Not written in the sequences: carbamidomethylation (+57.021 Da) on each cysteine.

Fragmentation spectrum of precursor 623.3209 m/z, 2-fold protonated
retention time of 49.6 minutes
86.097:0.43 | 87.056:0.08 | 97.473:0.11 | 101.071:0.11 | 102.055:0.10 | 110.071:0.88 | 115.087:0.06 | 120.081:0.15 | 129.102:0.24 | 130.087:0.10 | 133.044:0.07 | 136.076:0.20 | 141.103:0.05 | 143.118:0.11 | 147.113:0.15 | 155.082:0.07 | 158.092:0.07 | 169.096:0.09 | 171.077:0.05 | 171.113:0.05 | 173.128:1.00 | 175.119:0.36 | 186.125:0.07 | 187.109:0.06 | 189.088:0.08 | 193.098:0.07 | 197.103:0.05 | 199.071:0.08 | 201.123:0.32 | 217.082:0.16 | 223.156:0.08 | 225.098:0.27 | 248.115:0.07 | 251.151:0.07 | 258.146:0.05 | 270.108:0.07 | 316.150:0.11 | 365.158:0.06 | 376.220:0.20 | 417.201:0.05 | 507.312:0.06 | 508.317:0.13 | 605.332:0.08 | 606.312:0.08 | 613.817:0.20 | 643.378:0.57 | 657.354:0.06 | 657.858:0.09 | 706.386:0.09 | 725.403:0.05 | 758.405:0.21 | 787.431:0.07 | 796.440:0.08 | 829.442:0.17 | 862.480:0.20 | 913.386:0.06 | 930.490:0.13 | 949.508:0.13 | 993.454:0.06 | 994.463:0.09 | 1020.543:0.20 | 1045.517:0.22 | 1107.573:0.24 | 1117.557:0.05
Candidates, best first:
* SLDTADPAVTGAK | 99%
Modifications: none
Monoisotopic mass: 1244.6248 Da
Backbone bonds with an ion: 7 of 12
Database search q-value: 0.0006
Source protein: Ras-related protein Rab-3A (Rab3a, P63011)
Measured neutral mass: 1244.627 Da
Termini: one end was not made by the enzyme
Fragment ions: y1 at 147.113; y4 at 376.220; y7 at 643.378; y8 at 758.405; y9 at 829.442; y10 at 930.490; y11 at 1045.517; b2 at 201.123; b3 at 316.150; b4 at 417.201; y1-18 at 129.102; y1-17 at 130.087; y3-17 at 258.146; a2 at 173.128; immonium L/I at 86.097

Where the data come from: This sample is of Mus musculus origin. The sample: genotype: wild type. Digest: trypsin. The instrument in this experiment was Q Exactive Plus; ions were fragmented by HCD.